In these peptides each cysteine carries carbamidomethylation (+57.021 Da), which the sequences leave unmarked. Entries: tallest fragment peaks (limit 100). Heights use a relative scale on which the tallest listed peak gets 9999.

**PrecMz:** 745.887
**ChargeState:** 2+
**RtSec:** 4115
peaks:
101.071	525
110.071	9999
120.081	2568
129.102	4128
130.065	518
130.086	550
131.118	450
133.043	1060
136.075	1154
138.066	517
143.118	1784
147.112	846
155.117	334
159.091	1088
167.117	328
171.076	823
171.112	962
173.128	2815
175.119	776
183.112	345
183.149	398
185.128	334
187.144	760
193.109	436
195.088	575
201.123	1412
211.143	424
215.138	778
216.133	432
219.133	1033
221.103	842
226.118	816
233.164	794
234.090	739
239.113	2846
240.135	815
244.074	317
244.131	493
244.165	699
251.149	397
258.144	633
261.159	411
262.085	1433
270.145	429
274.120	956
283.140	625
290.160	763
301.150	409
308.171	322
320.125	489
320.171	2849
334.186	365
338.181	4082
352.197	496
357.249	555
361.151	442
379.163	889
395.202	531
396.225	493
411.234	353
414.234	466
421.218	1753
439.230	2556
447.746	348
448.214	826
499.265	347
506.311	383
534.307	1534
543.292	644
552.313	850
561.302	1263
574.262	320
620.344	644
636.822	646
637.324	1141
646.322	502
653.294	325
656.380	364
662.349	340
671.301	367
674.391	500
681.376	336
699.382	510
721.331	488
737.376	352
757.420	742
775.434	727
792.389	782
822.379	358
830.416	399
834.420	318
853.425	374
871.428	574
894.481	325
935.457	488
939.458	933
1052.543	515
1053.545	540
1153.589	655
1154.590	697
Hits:
1. SLHTLFGDKLCTV [secure]
Theoretical neutral mass: 1489.7599 Da | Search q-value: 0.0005 | Protein's organism: Homo sapiens | Peptide ends: one end was not made by the enzyme
Assignments: 110.071 (imm. H), 338.181 (b3), 320.171 (b3-H2O), 239.113 (int HT), 173.128 (a2), 120.081 (imm. F), 439.230 (b4), 421.218 (b4-H2O), 534.307 (b5-H2O), 262.085 (int CT), 201.123 (b2), 133.043 (imm. C(cam)), 219.133 (y2), 274.120 (int LC), 939.458 (y8), 379.163 (y3), 552.313 (b5), 221.103 (int HT-H2O), 233.164 (int LF-CO), 792.389 (y7), 215.138 (int TL), 187.144 (int TL-CO), 234.090 (int CT-CO), 1154.590 (y10 isotope), 1153.589 (y10), 636.822 (b11^2+), 620.344 (y5), 871.428 (b8), 1053.545 (y9 isotope), 1052.543 (y9), 699.382 (b6), 352.197 (int LHT), 244.131 (int DK), 320.125 (int FGD), 414.234 (int GDKL), 361.151 (y3-H2O), 216.133 (int DK-CO), 261.159 (int LF), 301.150 (int GDK), 251.149 (int LH), 853.425 (b8-H2O), 334.186 (int LHT-H2O), 411.234 (a4), 737.376 (precursor-NH3^2+), 499.265 (int HTLF), 183.112 (b2-H2O), 681.376 (b6-H2O), 244.074 (int CT-H2O)

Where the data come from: The study's record names Mycobacterium tuberculosis and Homo sapiens. Proteolysis was carried out with trypsin. Fragment spectra were generated by HCD and measured on Q Exactive.